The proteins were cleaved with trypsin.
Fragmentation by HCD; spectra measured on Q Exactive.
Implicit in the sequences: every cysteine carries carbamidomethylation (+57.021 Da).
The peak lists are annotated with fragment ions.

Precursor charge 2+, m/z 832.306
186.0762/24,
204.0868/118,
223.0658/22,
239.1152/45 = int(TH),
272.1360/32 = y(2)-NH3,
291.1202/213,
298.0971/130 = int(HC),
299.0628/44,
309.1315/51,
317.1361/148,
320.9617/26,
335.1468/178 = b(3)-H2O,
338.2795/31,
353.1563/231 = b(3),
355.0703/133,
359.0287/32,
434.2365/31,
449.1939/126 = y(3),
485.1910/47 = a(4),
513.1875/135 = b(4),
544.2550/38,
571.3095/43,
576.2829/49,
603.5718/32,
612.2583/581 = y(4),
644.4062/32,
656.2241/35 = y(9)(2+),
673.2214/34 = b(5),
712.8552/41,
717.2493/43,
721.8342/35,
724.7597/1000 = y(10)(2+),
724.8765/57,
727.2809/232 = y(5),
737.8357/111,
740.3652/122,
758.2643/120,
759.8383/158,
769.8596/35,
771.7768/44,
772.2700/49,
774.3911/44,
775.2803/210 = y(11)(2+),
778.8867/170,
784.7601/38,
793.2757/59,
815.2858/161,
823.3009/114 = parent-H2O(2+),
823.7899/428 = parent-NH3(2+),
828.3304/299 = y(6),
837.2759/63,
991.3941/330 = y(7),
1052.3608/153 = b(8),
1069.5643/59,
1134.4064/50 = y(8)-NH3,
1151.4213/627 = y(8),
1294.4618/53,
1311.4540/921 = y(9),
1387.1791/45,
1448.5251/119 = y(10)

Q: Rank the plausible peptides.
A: NTHCCYTDYCNR (high, 99%)

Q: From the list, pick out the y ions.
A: y3, y4, y5, y6, y7, y8, y9, y10 and y11.

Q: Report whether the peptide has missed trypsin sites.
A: Zero missed sites.

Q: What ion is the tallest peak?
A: Ion: y(10)(2+). m/z: 724.7597. Corresponds to the last 10 residues (HCCYTDYCNR), charge 2+.

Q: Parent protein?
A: Activin receptor type-1B (ACVR1B, P36896), residues 92 to 103.